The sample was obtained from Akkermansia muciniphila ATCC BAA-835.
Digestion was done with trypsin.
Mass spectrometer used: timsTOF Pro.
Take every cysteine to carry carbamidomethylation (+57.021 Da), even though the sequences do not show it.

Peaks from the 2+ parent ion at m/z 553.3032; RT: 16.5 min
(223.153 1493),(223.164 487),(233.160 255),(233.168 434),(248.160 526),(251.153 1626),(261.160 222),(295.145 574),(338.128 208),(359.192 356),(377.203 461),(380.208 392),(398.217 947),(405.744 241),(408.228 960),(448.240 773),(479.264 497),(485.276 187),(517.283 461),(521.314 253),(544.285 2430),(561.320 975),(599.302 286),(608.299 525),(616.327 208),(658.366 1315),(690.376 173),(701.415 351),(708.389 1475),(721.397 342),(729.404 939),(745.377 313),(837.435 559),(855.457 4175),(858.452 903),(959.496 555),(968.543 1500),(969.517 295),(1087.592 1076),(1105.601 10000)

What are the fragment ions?
248.160,y2+
377.203,y3+
448.240,y4+
561.320,y5+
708.389,y6+
855.457,y7+
968.543,y8+
251.153,b2+
398.217,b3+
658.366,b5+
729.404,b6+
858.452,b7+
959.496,b8+
359.192,y3-H2O+
690.376,y6-H2O+
837.435,y7-H2O+
380.208,b3-H2O+
223.153,a2+
701.415,a6+
1105.601,p+
261.160,int(IF)
295.145,int(FF)
408.228,int(IFF)
479.264,int(FFIA)
521.314,int(IFFI)

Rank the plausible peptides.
{"HIFFIAETK": "99%"}

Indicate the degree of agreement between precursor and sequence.
The m/z calculates to 553.3057, so the error is -4.5 ppm.

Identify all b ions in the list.
b2, b3, b5, b6, b7 and b8.

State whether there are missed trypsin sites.
No site was missed.